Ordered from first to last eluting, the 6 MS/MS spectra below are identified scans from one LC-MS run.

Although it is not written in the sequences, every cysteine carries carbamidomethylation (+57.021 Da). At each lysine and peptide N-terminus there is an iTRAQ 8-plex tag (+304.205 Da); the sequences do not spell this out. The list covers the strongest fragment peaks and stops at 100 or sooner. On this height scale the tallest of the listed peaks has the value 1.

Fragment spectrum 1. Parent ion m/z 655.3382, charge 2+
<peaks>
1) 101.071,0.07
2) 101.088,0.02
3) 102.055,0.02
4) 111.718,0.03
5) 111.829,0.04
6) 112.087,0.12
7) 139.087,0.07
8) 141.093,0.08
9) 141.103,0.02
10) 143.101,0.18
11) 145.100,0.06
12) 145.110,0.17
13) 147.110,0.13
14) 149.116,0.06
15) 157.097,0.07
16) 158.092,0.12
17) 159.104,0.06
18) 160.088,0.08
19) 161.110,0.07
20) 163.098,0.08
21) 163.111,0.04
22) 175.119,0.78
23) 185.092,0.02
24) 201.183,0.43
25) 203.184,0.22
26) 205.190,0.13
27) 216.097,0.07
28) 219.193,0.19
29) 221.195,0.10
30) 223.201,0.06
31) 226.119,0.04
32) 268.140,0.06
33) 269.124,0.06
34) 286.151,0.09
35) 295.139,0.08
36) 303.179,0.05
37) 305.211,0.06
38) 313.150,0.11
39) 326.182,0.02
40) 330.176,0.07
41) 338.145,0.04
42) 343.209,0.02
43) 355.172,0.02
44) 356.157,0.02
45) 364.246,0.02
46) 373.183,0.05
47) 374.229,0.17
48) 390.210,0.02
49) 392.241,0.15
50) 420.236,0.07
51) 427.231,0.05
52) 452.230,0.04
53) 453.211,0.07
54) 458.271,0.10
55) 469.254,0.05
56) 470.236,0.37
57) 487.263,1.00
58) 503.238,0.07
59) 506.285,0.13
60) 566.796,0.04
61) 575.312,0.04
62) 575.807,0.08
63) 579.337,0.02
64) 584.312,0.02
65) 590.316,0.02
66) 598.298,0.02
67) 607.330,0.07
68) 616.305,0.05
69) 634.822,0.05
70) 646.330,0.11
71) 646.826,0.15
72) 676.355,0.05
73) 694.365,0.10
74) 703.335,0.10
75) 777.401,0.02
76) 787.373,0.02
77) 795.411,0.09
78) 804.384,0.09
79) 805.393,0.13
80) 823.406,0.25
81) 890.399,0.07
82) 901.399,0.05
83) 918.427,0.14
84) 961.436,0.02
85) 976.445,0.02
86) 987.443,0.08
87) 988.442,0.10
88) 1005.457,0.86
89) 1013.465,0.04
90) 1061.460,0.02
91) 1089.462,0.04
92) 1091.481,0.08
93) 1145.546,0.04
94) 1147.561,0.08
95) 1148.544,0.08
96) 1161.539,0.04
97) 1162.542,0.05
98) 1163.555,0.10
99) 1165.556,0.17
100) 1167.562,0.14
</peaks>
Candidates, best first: {"SNTSEPSQR": "90%"}
Error: +3.2 ppm
Matched intensity: 47%
Cleavages seen: 8 of 8
Protein: Penicillin-binding protein (MAE_39090, B0JQ07)
Peaks accounted for: 487.263 = y4; 175.119 = y1; 470.236 = y4-17; 823.406 = b5; 392.241 = b1; 646.826 = precursor-17^2; 918.427 = y8; 805.393 = b5-18; 506.285 = b2; 112.087 = imm(R-17); 158.092 = y1-17; 646.330 = precursor-18^2; 313.150 = int PSQ; 703.335 = y6; 694.365 = b4; 795.411 = a5; 804.384 = y7; 286.151 = y2-17; 295.139 = int PSQ-18; 216.097 = int NT; 157.097 = int PS-28; 607.330 = b3; 101.071 = imm(Q); 305.211 = whole tag; 469.254 = y4-18; 676.355 = b4-18; 373.183 = y3-17; 901.399 = y8-17; 303.179 = y2; 616.305 = y5; 364.246 = a1; 102.055 = imm(E); 390.210 = y3; 598.298 = y5-18; 590.316 = b3-17; 579.337 = a3; 185.092 = int PS

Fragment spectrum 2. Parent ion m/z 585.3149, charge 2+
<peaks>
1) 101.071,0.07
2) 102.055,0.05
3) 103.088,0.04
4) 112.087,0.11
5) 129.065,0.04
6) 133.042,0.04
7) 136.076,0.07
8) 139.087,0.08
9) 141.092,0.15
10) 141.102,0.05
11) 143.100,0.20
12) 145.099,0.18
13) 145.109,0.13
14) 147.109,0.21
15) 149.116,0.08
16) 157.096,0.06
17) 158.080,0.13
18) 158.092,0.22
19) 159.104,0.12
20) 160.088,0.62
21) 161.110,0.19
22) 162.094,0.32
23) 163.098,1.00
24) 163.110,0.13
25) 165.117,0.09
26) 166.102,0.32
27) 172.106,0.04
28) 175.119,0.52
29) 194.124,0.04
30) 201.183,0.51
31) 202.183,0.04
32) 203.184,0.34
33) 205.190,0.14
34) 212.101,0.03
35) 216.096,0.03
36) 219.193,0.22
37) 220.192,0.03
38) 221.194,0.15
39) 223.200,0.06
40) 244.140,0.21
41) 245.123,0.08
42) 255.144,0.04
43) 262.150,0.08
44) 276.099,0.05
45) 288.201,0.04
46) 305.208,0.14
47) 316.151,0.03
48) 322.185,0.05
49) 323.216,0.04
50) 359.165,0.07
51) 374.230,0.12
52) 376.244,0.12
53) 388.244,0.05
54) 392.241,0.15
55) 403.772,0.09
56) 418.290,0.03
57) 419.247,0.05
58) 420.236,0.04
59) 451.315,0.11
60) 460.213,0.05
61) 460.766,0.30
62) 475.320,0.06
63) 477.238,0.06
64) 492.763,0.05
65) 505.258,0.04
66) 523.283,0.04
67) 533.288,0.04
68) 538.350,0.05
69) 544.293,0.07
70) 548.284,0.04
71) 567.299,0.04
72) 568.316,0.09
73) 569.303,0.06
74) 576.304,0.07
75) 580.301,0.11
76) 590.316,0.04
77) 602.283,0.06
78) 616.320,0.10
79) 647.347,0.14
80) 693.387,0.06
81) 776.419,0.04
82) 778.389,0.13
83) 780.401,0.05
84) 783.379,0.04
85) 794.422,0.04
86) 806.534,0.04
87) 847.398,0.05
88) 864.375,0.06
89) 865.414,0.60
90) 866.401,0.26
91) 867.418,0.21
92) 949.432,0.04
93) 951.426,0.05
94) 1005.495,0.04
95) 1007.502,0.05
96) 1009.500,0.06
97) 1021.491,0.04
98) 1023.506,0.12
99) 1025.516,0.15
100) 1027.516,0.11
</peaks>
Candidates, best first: {"SMGLTNSR": "99%"}
Error: -2.1 ppm
Matched intensity: 18%
Cleavages seen: 6 of 7
Protein: Phosphoenolpyruvate carboxylase (ppc, B0JPY0)
Peaks accounted for: 175.119 = y1; 158.092 = y1-17; 244.140 = y2-18; 392.241 = b1; 647.347 = y6; 778.389 = y7; 580.301 = b3; 112.087 = imm(R-17); 262.150 = y2; 245.123 = y2-17; 359.165 = y3-17; 576.304 = precursor-18^2; 693.387 = b4; 477.238 = y4; 460.213 = y4-17; 523.283 = b2; 776.419 = b5-18; 590.316 = y5

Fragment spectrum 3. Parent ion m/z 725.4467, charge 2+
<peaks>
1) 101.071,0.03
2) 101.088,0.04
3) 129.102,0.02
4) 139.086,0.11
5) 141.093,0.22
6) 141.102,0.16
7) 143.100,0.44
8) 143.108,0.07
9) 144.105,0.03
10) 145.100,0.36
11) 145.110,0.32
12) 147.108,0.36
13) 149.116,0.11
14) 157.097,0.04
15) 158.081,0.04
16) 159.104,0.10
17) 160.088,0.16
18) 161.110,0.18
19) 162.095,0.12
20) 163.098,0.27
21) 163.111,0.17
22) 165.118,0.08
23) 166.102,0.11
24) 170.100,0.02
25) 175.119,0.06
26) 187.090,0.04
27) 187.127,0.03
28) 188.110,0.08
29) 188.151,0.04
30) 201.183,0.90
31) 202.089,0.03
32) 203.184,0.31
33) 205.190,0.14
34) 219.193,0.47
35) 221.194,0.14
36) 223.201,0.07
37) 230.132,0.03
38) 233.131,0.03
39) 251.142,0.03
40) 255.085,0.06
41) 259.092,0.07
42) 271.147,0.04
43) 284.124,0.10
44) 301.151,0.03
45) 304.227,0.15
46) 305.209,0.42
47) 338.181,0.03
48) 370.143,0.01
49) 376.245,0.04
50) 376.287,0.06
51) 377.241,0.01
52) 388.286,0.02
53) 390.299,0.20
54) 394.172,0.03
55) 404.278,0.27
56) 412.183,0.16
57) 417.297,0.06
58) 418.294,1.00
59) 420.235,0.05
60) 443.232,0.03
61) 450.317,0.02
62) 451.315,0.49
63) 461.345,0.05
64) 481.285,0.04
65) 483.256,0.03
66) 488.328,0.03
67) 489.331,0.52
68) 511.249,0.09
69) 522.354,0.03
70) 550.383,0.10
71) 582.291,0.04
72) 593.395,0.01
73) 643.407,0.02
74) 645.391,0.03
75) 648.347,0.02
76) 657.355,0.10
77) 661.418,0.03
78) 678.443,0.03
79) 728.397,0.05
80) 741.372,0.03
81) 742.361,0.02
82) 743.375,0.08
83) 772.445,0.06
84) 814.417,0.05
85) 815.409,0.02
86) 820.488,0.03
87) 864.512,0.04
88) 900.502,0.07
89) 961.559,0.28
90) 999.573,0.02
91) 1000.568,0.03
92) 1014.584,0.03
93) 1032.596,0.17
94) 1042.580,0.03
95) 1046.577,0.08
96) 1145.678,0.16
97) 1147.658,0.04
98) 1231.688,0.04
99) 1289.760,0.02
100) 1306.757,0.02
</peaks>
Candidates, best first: {"IAPGEQVK": "99%"}
Error: -1.6 ppm
Matched intensity: 33%
Cleavages seen: 7 of 7
Protein: Inner membrane protein (oxaA, B0JN60)
Peaks accounted for: 418.294 = b1; 489.331 = b2; 451.315 = y1; 305.209 = whole tag; 961.559 = y6; 390.299 = a1; 1032.596 = y7; 412.183 = int PGEQ; 550.383 = y2; 284.124 = int PGE; 511.249 = int PGEQV; 900.502 = b6; 772.445 = b5; 864.512 = y5; 481.285 = y6^2; 101.071 = imm(Q); 678.443 = y3; 661.418 = y3-17; 1014.584 = y7-18; 999.573 = b7; 643.407 = b4

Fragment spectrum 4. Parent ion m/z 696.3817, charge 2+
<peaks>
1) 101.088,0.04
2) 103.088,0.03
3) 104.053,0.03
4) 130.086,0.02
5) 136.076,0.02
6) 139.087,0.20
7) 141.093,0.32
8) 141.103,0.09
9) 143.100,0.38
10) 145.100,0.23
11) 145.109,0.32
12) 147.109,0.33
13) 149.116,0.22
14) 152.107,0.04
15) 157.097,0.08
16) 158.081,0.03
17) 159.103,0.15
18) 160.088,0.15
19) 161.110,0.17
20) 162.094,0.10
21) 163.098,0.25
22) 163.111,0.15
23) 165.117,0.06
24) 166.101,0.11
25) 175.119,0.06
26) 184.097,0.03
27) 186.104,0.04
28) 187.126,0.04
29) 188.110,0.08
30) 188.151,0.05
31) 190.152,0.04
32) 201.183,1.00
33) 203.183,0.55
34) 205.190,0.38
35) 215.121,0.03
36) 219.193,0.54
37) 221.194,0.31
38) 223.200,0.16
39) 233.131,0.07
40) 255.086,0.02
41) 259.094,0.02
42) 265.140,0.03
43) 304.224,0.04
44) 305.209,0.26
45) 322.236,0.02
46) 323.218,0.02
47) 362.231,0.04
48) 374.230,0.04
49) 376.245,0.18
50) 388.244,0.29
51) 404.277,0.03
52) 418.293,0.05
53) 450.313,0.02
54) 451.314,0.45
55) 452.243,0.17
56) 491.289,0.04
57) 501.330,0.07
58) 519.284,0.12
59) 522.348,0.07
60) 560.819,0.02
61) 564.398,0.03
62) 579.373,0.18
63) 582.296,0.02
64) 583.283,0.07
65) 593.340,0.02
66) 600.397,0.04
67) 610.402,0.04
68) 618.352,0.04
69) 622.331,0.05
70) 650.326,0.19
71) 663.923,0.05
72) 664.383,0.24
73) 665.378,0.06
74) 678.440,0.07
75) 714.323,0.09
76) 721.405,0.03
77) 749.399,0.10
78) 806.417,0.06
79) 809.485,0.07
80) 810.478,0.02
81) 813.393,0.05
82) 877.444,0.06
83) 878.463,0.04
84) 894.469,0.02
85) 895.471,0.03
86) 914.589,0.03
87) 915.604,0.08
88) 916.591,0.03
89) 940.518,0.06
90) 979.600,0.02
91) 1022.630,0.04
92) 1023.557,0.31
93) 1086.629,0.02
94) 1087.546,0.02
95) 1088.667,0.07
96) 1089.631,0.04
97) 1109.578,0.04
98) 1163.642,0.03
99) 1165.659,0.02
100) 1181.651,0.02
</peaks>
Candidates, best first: {"M(ox)MMVGAK": "90%"}
Error: -7.7 ppm
Matched intensity: 20%
Cleavages seen: 6 of 6
Protein: Dihydroorotate dehydrogenase (MAE_38150, B0JPR3)
Peaks accounted for: 451.314 = y1; 305.209 = whole tag; 664.383 = precursor-64^2; 650.326 = b3-64; 579.373 = y3; 452.243 = b1; 519.284 = b2-64; 714.323 = b3; 678.440 = y4; 583.283 = b2; 809.485 = y5; 522.348 = y2; 940.518 = y6; 806.417 = b5-64; 877.444 = b6-64; 813.393 = b4; 104.053 = imm(M)

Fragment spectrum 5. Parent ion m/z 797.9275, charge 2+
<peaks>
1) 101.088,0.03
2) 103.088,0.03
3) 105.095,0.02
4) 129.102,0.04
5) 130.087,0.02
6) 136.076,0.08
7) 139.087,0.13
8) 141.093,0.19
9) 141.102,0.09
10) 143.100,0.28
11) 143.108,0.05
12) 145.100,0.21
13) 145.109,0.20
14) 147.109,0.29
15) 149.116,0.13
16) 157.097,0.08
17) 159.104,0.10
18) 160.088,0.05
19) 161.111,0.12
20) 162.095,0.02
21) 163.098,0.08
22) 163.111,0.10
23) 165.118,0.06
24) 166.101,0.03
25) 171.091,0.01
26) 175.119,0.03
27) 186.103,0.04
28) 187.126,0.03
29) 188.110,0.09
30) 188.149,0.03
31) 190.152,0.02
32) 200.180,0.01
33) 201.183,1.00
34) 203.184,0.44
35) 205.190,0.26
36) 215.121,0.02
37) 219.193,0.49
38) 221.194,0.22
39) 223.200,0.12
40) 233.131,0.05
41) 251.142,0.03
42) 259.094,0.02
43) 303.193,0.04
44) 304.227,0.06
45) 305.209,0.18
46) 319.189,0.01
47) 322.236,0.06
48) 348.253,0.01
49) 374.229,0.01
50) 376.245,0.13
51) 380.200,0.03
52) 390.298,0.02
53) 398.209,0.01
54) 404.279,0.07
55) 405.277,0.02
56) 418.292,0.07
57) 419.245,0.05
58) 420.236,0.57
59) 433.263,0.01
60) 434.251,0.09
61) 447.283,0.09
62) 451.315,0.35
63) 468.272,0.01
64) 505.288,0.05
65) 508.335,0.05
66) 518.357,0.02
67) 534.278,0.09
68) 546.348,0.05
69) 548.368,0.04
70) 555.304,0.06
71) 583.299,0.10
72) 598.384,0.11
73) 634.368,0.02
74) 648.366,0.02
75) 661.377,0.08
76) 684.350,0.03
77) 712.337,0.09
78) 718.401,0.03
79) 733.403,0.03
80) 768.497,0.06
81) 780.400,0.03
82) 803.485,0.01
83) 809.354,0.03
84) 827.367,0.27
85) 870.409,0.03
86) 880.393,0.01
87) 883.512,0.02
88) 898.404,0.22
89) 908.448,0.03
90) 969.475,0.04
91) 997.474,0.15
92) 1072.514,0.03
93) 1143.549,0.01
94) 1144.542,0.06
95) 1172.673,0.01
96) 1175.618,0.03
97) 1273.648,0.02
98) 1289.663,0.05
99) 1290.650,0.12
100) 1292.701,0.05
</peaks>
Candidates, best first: {"DYEDAVFK": "99%"}
Error: -6.0 ppm
Matched intensity: 26%
Cleavages seen: 7 of 7
Protein: DUF3007 family protein (MAE_50510, B0JWY6)
Peaks accounted for: 420.236 = b1; 451.315 = y1; 827.367 = b4; 898.404 = b5; 305.209 = whole tag; 997.474 = b6; 598.384 = y2; 583.299 = b2; 712.337 = b3; 136.076 = imm(Y); 768.497 = y4; 555.304 = a2; 1144.542 = b7; 969.475 = a6; 809.354 = b4-18; 870.409 = a5; 1175.618 = y7; 684.350 = a3; 883.512 = y5; 880.393 = b5-18

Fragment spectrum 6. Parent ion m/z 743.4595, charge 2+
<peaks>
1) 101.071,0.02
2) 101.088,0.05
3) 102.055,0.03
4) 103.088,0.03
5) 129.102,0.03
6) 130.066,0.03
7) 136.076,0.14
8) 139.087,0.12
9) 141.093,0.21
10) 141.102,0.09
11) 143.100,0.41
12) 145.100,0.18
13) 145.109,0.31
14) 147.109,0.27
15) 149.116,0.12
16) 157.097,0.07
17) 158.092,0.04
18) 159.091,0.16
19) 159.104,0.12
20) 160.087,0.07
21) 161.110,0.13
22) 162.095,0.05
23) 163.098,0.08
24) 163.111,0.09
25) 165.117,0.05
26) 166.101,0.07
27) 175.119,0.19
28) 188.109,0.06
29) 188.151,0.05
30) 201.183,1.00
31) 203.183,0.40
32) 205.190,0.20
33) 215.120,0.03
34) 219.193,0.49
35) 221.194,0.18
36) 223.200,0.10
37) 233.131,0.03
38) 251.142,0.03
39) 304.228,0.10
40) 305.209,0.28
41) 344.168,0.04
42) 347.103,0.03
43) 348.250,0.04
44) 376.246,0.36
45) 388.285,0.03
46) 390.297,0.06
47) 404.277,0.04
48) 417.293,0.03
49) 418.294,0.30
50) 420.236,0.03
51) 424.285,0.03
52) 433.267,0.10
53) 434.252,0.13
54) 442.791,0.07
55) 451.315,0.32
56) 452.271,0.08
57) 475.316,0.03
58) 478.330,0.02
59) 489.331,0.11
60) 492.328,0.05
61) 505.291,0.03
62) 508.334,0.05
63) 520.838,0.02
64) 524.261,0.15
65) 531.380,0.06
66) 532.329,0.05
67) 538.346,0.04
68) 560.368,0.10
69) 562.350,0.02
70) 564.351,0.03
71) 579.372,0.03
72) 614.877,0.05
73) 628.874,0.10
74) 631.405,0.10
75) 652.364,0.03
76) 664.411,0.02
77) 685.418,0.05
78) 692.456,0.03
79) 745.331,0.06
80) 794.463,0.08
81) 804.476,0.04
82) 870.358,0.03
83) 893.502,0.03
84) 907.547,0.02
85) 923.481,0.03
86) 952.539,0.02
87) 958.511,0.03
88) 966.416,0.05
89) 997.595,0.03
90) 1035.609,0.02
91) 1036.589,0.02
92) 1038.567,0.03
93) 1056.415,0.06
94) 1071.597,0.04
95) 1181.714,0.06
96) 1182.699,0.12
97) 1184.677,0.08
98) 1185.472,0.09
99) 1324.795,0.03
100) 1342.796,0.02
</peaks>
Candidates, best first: {"AIAAYLQK": "90%"}
Error: -8.9 ppm
Matched intensity: 17%
Cleavages seen: 7 of 7
Protein: AMP-dependent synthetase and ligase (MAE_00100, B0JFN8)
Peaks accounted for: 376.246 = b1; 451.315 = y1; 305.209 = whole tag; 136.076 = imm(Y); 489.331 = b2; 631.405 = b4; 560.368 = b3; 794.463 = b5; 348.250 = a1; 579.372 = y2; 692.456 = y3; 997.595 = y6; 101.071 = imm(Q); 562.350 = y2-17; 1035.609 = b7; 907.547 = b6

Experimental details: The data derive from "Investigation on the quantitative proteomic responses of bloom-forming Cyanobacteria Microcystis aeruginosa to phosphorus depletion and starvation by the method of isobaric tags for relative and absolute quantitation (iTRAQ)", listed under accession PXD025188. Sample species: Microcystis aeruginosa. Cells ground in liquid nitrogen, TCA/acetone precipitation, SDT lysis, FASP trypsin digestion, 8-plex iTRAQ labelling, pooled, SCX fractionation into 15 fractions, C18 nanoLC-MS/MS (60 min) on Q Exactive, positive mode, top-10 HCD. Sample details: strain: FACHB-905; material: cells; medium: BG-11 with varied phosphorus; time: 7 days; mixed conditions: phosphorus 5.4 mg/L (2 replicates), 0.054 mg/L (3 replicates), 0 mg/L (3 replicates); fraction: SCX fraction 7. Peptides were generated by digestion with trypsin. MS instrument: Q Exactive HF | fragmentation: HCD.